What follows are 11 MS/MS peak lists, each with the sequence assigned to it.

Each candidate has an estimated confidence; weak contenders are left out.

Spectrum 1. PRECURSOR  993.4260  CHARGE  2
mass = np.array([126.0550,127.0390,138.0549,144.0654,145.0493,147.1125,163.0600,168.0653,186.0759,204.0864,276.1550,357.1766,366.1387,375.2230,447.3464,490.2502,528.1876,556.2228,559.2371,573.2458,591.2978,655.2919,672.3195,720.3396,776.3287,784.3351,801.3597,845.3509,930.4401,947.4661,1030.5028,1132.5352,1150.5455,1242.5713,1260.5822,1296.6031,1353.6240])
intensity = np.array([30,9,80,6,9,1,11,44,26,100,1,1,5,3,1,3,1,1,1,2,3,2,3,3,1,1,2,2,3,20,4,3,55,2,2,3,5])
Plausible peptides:
  IN(+1038.38)ETDVEK (90%)
Fragment matches: y1 at 147.11 | y2 at 276.16 | y3 at 375.22 | y4 at 490.25 | y5 at 591.30 | y6 at 720.34 | b3 at 357.18 | b5 at 573.25 | b6 at 672.32 | b7 at 801.36 | b5-NH3 at 556.22 | b6-NH3 at 655.29 | b7-NH3 at 784.34 | ox HexNAc fragment at 138.05 | ox HexNAc fragment at 144.07 | ox HexNAc-2H2O at 168.07 | ox HexNAc-H2O at 186.08 | ox HexNAc at 204.09 | ox HexHexNAc at 366.14 | ox Hex2HexNAc at 528.19 | Y0 at 947.47 | Y1 at 1150.55 | Y1+Fuc at 1296.60 | Y2 at 1353.62

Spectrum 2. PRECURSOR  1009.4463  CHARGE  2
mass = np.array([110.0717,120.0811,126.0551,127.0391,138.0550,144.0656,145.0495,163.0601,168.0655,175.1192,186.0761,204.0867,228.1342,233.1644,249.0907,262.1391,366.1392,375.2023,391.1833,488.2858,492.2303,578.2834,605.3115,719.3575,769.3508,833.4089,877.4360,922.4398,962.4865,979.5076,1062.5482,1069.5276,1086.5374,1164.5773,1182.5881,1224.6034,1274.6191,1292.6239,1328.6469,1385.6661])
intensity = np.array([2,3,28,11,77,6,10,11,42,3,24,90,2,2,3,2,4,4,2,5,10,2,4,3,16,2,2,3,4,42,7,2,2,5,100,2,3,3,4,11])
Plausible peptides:
  FLN(+1038.38)ITEDK (90%)
Fragment matches: y2 at 262.14 | y3 at 391.18 | y4 at 492.23 | y5 at 605.31 | y6 at 719.36 | b3 at 375.20 | b4 at 488.29 | b7 at 833.41 | a2 at 233.16 | ox HexNAc fragment at 138.06 | ox HexNAc fragment at 144.07 | ox HexNAc-2H2O at 168.07 | ox HexNAc-H2O at 186.08 | ox HexNAc at 204.09 | ox HexHexNAc at 366.14 | Y0 at 979.51 | Y1 at 1182.59 | Y1+Fuc at 1328.65 | Y2 at 1385.67 | internal LN at 228.13 | imm. F at 120.08

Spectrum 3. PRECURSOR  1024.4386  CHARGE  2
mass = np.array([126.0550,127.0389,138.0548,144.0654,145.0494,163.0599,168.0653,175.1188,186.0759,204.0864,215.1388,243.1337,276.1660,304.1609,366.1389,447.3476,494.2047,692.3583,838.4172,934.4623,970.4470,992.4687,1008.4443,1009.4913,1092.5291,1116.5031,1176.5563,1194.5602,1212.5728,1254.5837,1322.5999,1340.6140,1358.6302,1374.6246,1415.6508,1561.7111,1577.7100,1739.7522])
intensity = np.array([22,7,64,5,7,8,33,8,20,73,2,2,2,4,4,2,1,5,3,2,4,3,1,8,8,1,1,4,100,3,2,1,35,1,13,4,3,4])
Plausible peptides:
  LEYDN(+1038.38)VTR (90%)
Fragment matches: y1 at 175.12 | y2 at 276.17 | b2 at 243.13 | a2 at 215.14 | ox HexNAc fragment at 138.05 | ox HexNAc fragment at 144.07 | ox HexNAc-2H2O at 168.07 | ox HexNAc-H2O at 186.08 | ox HexNAc at 204.09 | ox HexHexNAc at 366.14 | Y0 at 1009.49 | Y1 at 1212.57 | Y1+Fuc at 1358.63 | Y2 at 1415.65 | Y2+Fuc at 1561.71 | Y3 at 1577.71 | Y4 at 1739.75

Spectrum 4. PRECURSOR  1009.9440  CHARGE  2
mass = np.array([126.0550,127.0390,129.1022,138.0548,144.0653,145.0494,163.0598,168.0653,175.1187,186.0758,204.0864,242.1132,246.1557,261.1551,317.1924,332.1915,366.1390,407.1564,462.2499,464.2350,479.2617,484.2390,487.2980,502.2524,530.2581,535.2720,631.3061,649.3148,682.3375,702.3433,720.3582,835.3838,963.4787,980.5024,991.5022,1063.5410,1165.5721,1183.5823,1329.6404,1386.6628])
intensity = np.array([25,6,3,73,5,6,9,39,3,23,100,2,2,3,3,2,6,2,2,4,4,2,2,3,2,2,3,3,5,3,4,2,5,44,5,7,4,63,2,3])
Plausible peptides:
  ATSLEFAN(+1038.38)K (90%)
Fragment matches: y2 at 261.16 | y3 at 332.19 | y4 at 479.26 | b5 at 502.25 | b6 at 649.31 | b7 at 720.36 | y1-H2O at 129.10 | b3-H2O at 242.11 | b5-H2O at 484.24 | b6-H2O at 631.31 | b7-H2O at 702.34 | ox HexNAc fragment at 138.05 | ox HexNAc fragment at 144.07 | ox HexNAc-2H2O at 168.07 | ox HexNAc-H2O at 186.08 | ox HexNAc at 204.09 | ox HexHexNAc at 366.14 | Y0 at 980.50 | Y1 at 1183.58 | Y1+Fuc at 1329.64 | Y2 at 1386.66

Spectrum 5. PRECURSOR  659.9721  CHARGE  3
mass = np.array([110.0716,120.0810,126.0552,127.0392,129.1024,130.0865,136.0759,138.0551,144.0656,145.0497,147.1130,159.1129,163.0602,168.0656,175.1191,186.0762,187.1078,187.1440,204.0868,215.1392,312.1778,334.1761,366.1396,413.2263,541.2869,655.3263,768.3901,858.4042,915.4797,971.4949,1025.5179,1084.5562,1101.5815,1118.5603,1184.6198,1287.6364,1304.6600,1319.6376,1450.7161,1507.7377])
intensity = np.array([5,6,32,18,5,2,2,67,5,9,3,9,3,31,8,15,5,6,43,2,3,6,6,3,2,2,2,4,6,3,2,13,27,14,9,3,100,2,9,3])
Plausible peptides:
  SVFIN(+876.32)QTHR (90%)
Fragment matches: y1 at 175.12 | y2 at 312.18 | y3 at 413.23 | y4 at 541.29 | y5 at 655.33 | y7 at 915.48 | b2 at 187.11 | b3 at 334.18 | a2 at 159.11 | ox HexNAc fragment at 138.06 | ox HexNAc fragment at 144.07 | ox HexNAc-2H2O at 168.07 | ox HexNAc-H2O at 186.08 | ox HexNAc at 204.09 | ox HexHexNAc at 366.14 | Y0 at 1101.58 | Y1 at 1304.66 | Y1+Fuc at 1450.72 | Y2 at 1507.74 | imm. H at 110.07 | imm. F at 120.08

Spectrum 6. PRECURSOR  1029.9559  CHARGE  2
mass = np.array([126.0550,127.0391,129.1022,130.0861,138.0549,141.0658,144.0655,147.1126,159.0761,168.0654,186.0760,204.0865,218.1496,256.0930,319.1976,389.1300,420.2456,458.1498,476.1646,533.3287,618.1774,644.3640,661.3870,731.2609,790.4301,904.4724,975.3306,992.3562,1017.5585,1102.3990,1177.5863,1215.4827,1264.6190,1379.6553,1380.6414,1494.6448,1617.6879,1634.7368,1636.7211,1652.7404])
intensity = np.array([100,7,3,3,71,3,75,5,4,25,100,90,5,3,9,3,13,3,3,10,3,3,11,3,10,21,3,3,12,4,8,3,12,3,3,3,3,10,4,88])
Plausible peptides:
  GTDDSC(+57.02)LNEQLTTAK, carrying O-linked sugar of composition HexNAc2 (+406.159 Da) at an undetermined site (90%)
Fragment matches: y1 at 147.11 | y2 at 218.15 | y3 at 319.20 | y4 at 420.25 | y5 at 533.33 | y6 at 661.39 | y7 at 790.43 | y8 at 904.47 | y9 at 1017.56 | y10 at 1177.59 | y11 at 1264.62 | y12 at 1379.66 | b2 at 159.08 | b4 at 389.13 | b5 at 476.16 | b9 at 992.36 | y1-H2O at 129.10 | y1-NH3 at 130.09 | y6-NH3 at 644.36 | b2-H2O at 141.07 | b3-H2O at 256.09 | b5-H2O at 458.15 | b6-H2O at 618.18 | b7-H2O at 731.26 | b9-NH3 at 975.33 | b10-H2O at 1102.40 | b11-H2O at 1215.48 | ox HexNAc fragment at 138.05 | ox HexNAc fragment at 144.07 | ox HexNAc-2H2O at 168.07 | ox HexNAc-H2O at 186.08 | ox HexNAc at 204.09 | Y0 at 1652.74

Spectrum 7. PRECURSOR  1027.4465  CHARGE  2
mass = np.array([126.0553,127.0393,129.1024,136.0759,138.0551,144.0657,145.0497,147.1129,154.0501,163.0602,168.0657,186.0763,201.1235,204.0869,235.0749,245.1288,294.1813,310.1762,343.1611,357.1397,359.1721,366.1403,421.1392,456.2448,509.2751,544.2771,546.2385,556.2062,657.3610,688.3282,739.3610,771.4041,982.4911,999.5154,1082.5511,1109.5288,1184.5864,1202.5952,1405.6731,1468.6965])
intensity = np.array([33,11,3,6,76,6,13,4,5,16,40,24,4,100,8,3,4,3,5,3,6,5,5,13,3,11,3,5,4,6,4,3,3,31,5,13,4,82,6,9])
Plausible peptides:
  DIN(+1054.37)LSYFK (90%)
Fragment matches: y1 at 147.11 | y2 at 294.18 | y4 at 544.28 | y5 at 657.36 | y6 at 771.40 | b3 at 343.16 | b4 at 456.24 | y1-H2O at 129.10 | b6-H2O at 688.33 | a2 at 201.12 | ox HexNAc fragment at 138.06 | ox HexNAc fragment at 144.07 | ox HexNAc-2H2O at 168.07 | ox HexNAc-H2O at 186.08 | ox HexNAc at 204.09 | ox HexHexNAc at 366.14 | Y0 at 999.52 | Y1 at 1202.60 | Y2 at 1405.67 | imm. Y at 136.08

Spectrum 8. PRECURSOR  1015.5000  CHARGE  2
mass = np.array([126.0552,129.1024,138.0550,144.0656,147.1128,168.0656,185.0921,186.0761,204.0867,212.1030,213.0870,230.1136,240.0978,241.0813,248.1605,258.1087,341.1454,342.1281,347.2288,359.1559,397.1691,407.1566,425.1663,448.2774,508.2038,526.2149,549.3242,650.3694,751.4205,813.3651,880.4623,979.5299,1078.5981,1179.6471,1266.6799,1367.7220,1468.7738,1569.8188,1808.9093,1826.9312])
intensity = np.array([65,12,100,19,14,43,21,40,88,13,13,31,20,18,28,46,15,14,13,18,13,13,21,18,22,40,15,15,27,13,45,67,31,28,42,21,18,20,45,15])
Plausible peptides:
  QETTTSTVVETTTTVTK plus O-linked sugar of composition HexNAc1 (+203.079 Da), site not determined (90%)
Fragment matches: y1 at 147.11 | y2 at 248.16 | y3 at 347.23 | y4 at 448.28 | y5 at 549.32 | y6 at 650.37 | y7 at 751.42 | y8 at 880.46 | y9 at 979.53 | y10 at 1078.60 | y11 at 1179.65 | y12 at 1266.68 | y13 at 1367.72 | y14 at 1468.77 | y15 at 1569.82 | b2 at 258.11 | b3 at 359.16 | y1-H2O at 129.10 | b2-H2O at 240.10 | b2-NH3 at 241.08 | b3-H2O at 341.15 | b3-NH3 at 342.13 | a2 at 230.11 | ox HexNAc fragment at 138.06 | ox HexNAc fragment at 144.07 | ox HexNAc-2H2O at 168.07 | ox HexNAc-H2O at 186.08 | ox HexNAc at 204.09 | Y0 at 1826.93

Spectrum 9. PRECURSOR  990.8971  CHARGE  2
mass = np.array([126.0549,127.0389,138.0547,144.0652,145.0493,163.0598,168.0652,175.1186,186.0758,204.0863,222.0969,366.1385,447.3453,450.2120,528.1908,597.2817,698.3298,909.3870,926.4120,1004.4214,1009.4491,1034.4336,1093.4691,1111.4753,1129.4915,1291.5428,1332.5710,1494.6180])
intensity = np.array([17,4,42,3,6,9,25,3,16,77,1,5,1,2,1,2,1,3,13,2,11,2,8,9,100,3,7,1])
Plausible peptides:
  N(+1054.37)NTFSGMR (90%)
Fragment matches: y1 at 175.12 | y4 at 450.21 | y5 at 597.28 | y6 at 698.33 | ox HexNAc fragment at 138.05 | ox HexNAc fragment at 144.07 | ox HexNAc-2H2O at 168.07 | ox HexNAc-H2O at 186.08 | ox HexNAc at 204.09 | ox HexHexNAc at 366.14 | ox Hex2HexNAc at 528.19 | Y0 at 926.41 | Y1 at 1129.49 | Y2 at 1332.57 | Y3 at 1494.62

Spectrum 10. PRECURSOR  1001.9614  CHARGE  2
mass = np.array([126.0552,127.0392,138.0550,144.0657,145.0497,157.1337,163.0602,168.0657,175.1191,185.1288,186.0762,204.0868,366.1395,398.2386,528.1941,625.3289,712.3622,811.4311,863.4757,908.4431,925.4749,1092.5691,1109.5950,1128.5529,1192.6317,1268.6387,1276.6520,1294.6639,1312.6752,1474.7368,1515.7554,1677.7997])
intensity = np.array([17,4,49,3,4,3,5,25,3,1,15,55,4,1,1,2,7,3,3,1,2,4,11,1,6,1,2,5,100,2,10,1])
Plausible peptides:
  AIN(+892.32)VSSYTVR with an M+1 precursor (90%)
Fragment matches: y1 at 175.12 | y5 at 625.33 | y6 at 712.36 | y7 at 811.43 | y8 at 925.47 | b2 at 185.13 | b4 at 398.24 | y8-NH3 at 908.44 | a2 at 157.13 | ox HexNAc fragment at 138.06 | ox HexNAc fragment at 144.07 | ox HexNAc-2H2O at 168.07 | ox HexNAc-H2O at 186.08 | ox HexNAc at 204.09 | ox HexHexNAc at 366.14 | ox Hex2HexNAc at 528.19 | Y0 at 1109.60 | Y1 at 1312.68 | Y2 at 1515.76 | Y3 at 1677.80

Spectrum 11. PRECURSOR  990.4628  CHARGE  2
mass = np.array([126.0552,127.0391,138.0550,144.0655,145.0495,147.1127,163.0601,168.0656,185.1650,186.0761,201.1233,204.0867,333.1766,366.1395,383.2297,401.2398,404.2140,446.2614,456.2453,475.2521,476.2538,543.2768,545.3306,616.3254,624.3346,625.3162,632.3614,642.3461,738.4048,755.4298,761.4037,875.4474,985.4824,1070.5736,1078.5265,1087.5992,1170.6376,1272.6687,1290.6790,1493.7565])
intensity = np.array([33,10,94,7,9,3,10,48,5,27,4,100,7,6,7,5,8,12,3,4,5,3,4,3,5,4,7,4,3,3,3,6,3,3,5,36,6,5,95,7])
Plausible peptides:
  IVN(+892.32)ESVIGEK (90%)
Fragment matches: y1 at 147.11 | y3 at 333.18 | y4 at 446.26 | y5 at 545.33 | y6 at 632.36 | y7 at 761.40 | y8 at 875.45 | b4 at 456.25 | b5 at 543.28 | b6 at 642.35 | b7 at 755.43 | b6-H2O at 624.33 | b6-NH3 at 625.32 | b7-NH3 at 738.40 | a2 at 185.17 | ox HexNAc fragment at 138.06 | ox HexNAc fragment at 144.07 | ox HexNAc-2H2O at 168.07 | ox HexNAc-H2O at 186.08 | ox HexNAc at 204.09 | ox HexHexNAc at 366.14 | Y0 at 1087.60 | Y1 at 1290.68 | Y2 at 1493.76

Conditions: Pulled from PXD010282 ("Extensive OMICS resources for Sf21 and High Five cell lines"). The study's record names Spodoptera frugiperda and Trichoplusia ni. Proteins were cut into peptides with trypsin. The software merged each recognised isotope cluster into one peak at charge 1.